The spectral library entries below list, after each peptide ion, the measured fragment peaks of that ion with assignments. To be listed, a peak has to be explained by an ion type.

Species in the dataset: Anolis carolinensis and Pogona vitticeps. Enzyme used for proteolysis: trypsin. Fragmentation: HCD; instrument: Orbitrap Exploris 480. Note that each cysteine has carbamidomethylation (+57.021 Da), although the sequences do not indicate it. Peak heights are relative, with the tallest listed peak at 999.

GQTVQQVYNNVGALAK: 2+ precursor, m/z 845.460
mz=129.067 intensity=91 ion=int GA
mz=129.103 intensity=203 ion=y1-H2O
mz=130.087 intensity=70 ion=y1-NH3
mz=147.113 intensity=172 ion=y1
mz=169.061 intensity=173 ion=b2-NH3
mz=186.088 intensity=588 ion=b2
mz=201.124 intensity=135 ion=y2-NH3
mz=218.151 intensity=238 ion=y2
mz=228.135 intensity=175 ion=int VQ
mz=242.150 intensity=74 ion=int GAL
mz=257.125 intensity=156 ion=int QQ
mz=269.126 intensity=710 ion=b3-H2O
mz=270.105 intensity=70 ion=b3-NH3
mz=287.136 intensity=605 ion=b3
mz=311.173 intensity=109 ion=int QTV-H2O
mz=329.183 intensity=89 ion=int QTV
mz=331.235 intensity=158 ion=y3
mz=342.181 intensity=71 ion=int NVGA
mz=356.196 intensity=143 ion=int VQQ
mz=368.196 intensity=464 ion=b4-H2O
mz=386.205 intensity=91 ion=b4
mz=402.269 intensity=88 ion=y4
mz=457.240 intensity=81 ion=int QTVQ
mz=459.295 intensity=413 ion=y5
mz=496.256 intensity=92 ion=b5-H2O
mz=497.241 intensity=86 ion=b5-NH3
mz=558.371 intensity=129 ion=y6
mz=624.318 intensity=104 ion=b6-H2O
mz=625.300 intensity=87 ion=b6-NH3
mz=642.321 intensity=78 ion=b6
mz=672.416 intensity=196 ion=y7
mz=741.388 intensity=107 ion=b7
mz=786.452 intensity=313 ion=y8
mz=932.483 intensity=101 ion=y9-NH3
mz=949.512 intensity=999 ion=y9
mz=1048.584 intensity=556 ion=y10
mz=1159.612 intensity=262 ion=y11-NH3
mz=1176.634 intensity=519 ion=y11
mz=1270.629 intensity=116 ion=b12-H2O
mz=1287.670 intensity=356 ion=y12-NH3
mz=1304.697 intensity=455 ion=y12
mz=1403.762 intensity=104 ion=y13
Certainty: 0.90

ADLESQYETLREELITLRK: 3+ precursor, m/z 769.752
mz=129.103 intensity=24 ion=y1-H2O
mz=136.076 intensity=18 ion=imm. Y
mz=159.077 intensity=52 ion=a2
mz=187.072 intensity=97 ion=b2
mz=201.124 intensity=56 ion=int DL-CO
mz=215.140 intensity=74 ion=int TL
mz=216.099 intensity=30 ion=int SQ
mz=229.119 intensity=29 ion=int DL
mz=243.135 intensity=102 ion=int LE
mz=272.162 intensity=21 ion=a3
mz=300.157 intensity=134 ion=b3
mz=312.157 intensity=11 ion=int LES-H2O
mz=330.168 intensity=15 ion=int LES
mz=358.160 intensity=33 ion=int DLE
mz=401.203 intensity=25 ion=a4
mz=411.186 intensity=17 ion=b4-H2O
mz=429.201 intensity=49 ion=b4
mz=516.233 intensity=16 ion=b5
mz=517.348 intensity=26 ion=y4
mz=579.354 intensity=27 ion=y9^2
mz=626.281 intensity=14 ion=b6-H2O
mz=630.438 intensity=44 ion=y5
mz=635.897 intensity=36 ion=y10^2
mz=686.424 intensity=113 ion=y11^2
mz=707.724 intensity=18 ion=y17^3
mz=742.437 intensity=10 ion=y12-NH3^2
mz=743.524 intensity=36 ion=y6
mz=750.943 intensity=173 ion=y12^2
mz=823.462 intensity=25 ion=y13-H2O^2
mz=823.957 intensity=34 ion=y13-NH3^2
mz=832.474 intensity=353 ion=y13^2
mz=872.564 intensity=14 ion=y7
mz=887.505 intensity=34 ion=y14-H2O^2
mz=888.001 intensity=55 ion=y14-NH3^2
mz=896.507 intensity=183 ion=y14^2
mz=931.014 intensity=44 ion=y15-H2O^2
mz=931.506 intensity=125 ion=y15-NH3^2
mz=940.022 intensity=999 ion=y15^2
mz=995.541 intensity=99 ion=y16-H2O^2
mz=1001.592 intensity=19 ion=y8
mz=1004.544 intensity=535 ion=y16^2
mz=1052.082 intensity=13 ion=y17-H2O^2
mz=1052.579 intensity=20 ion=y17-NH3^2
mz=1061.089 intensity=155 ion=y17^2
mz=1118.604 intensity=51 ion=y18^2
Certainty: 0.99